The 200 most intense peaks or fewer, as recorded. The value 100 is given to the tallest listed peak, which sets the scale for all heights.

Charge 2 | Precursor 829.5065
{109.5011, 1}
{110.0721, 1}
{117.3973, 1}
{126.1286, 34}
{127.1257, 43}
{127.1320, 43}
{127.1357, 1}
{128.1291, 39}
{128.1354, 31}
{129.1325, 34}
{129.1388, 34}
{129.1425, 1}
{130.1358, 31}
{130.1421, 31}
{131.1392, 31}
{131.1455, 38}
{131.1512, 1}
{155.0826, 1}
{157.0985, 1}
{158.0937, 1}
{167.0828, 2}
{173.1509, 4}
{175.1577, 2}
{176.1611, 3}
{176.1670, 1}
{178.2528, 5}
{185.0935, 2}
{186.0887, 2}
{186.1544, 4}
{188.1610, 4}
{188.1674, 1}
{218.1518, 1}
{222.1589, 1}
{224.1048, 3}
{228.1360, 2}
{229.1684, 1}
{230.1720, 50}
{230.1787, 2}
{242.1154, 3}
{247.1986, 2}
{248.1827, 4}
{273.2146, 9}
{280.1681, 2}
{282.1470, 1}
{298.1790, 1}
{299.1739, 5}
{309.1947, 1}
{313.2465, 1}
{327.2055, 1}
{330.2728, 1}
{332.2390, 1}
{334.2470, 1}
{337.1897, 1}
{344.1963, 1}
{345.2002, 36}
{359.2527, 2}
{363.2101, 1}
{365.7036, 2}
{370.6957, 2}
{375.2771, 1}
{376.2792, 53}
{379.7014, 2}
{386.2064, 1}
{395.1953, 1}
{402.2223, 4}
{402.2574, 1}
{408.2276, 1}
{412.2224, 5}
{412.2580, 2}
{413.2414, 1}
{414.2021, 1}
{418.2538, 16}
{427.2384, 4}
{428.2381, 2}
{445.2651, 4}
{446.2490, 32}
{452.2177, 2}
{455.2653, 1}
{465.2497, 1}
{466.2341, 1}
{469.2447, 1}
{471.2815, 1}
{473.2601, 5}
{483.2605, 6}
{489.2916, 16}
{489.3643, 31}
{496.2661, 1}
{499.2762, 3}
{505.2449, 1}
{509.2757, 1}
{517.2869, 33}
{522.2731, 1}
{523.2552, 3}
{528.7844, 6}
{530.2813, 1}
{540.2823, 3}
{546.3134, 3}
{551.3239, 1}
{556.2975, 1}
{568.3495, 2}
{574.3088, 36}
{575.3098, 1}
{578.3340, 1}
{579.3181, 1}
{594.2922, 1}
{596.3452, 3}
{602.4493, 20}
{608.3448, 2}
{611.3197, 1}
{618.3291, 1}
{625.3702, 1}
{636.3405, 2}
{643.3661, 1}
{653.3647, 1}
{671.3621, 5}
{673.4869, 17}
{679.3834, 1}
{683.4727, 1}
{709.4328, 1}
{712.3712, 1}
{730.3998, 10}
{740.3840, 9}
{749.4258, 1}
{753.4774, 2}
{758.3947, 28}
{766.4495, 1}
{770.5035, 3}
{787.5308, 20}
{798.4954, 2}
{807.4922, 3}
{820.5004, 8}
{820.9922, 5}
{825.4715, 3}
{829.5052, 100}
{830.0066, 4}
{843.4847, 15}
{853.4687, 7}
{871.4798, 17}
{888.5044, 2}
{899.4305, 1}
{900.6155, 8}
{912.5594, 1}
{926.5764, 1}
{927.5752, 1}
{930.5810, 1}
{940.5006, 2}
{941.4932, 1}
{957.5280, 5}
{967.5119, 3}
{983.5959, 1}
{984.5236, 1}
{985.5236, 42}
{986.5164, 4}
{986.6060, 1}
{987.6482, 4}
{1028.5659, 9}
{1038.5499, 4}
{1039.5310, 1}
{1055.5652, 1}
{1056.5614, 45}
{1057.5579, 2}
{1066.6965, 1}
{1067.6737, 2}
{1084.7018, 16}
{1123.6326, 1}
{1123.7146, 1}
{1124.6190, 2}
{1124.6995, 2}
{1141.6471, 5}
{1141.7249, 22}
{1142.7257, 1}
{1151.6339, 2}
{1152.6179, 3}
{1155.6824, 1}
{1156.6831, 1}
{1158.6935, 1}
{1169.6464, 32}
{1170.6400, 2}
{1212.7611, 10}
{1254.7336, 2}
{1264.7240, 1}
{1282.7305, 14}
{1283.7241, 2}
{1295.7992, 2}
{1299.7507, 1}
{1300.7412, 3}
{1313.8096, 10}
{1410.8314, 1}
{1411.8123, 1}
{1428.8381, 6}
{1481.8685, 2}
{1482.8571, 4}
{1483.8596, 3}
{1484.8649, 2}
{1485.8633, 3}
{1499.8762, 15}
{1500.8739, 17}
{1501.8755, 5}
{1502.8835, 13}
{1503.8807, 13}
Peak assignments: 376.2792 y1 +K[TMT6plex], 489.3643 y2 +I, 602.4493 y3 +L, 673.4869 y4 +A, 787.5308 y5 +N, 900.6155 y6 +L, 987.6482 y7 +S, 1084.7018 y8 +P, 1141.7249 y9 +G, 1212.7611 y10 +A, 1313.8096 y11 +T, 345.2002 b1 +[TMT6plex]-D, 446.2490 b2 +T, 517.2869 b3 +A, 574.3088 b4 +G, 671.3621 b5 +P, 758.3947 b6 +S, 871.4798 b7 +L, 985.5236 b8 +N, 1056.5614 b9 +A, 1169.6464 b10 +L, 1282.7305 b11 +I, 359.2527 y1-NH3, 770.5035 y5-NH3, 1066.6965 y8-H2O, 1067.6737 y8-NH3, 1123.7146 y9-H2O, 1124.6995 y9-NH3, 1295.7992 y11-H2O, 499.2762 b3-H2O, 556.2975 b4-H2O, 740.3840 b6-H2O, 853.4687 b7-H2O, 967.5119 b8-H2O, 1038.5499 b9-H2O, 1039.5310 b9-NH3, 1151.6339 b10-H2O, 1152.6179 b10-NH3, 1264.7240 b11-H2O, 418.2538 a2, 489.2916 a3, 546.3134 a4, 643.3661 a5, 730.3998 a6, 843.4847 a7, 957.5280 a8, 1028.5659 a9, 1141.6471 a10, 1254.7336 a11, 820.5004 parent-H2O++, 820.9922 parent-NH3++, 829.5052 parent++, 155.0826 internal-GP, 157.0985 internal-PS-CO, 158.0937 internal-NA-CO, 167.0828 internal-PS-H2O, 185.0935 internal-PS, 186.0887 internal-NA, 224.1048 internal-GPS-H2O, 228.1360 internal-LN, 242.1154 internal-GPS, 280.1681 internal-PSL-H2O, 298.1790 internal-PSL, 299.1739 internal-LNA, 386.2064 internal-SLNA, 412.2224 internal-PSLN, 412.2580 internal-LNAL, 483.2605 internal-PSLNA, 596.3452 internal-PSLNAL, 230.1720 cleaved tag, 126.1286 reporter, 127.1257 reporter, 127.1320 reporter, 127.1357 reporter, 128.1291 reporter, 128.1354 reporter, 129.1325 reporter, 129.1388 reporter, 129.1425 reporter, 130.1358 reporter, 130.1421 reporter, 131.1392 reporter, 131.1455 reporter, 131.1512 reporter, 575.3098 b4 isotope, 830.0066 parent++ isotope, 1057.5579 b9 isotope, 1142.7257 y9 isotope, 1170.6400 b10 isotope, 1283.7241 b11 isotope
Possible sequences: {"[TMT6plex]-DTAGPSLNALIK[TMT6plex]": "secure"}
Elemental formula: C68[13C]8H130N16[15N]2O22
Explained intensity: 83%
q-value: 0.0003
Source protein: Putative K(+)-stimulated pyrophosphate-energized sodium pump (hppA, B8FXV7)
Position in protein: 646-657
Observed mass: 1656.998 Da
Order not shown by the fragments: none

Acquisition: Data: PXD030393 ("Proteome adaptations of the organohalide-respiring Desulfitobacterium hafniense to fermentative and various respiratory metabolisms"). Biological source: Desulfitobacterium hafniense DCB-2. Sample conditions: strain: DCB-2; material: cells; extract: OFF-Gel peptide fraction; fraction: 05. Peptides were produced with trypsin as the protease. Mass spectrometer Orbitrap Fusion Lumos, fragmentation HCD.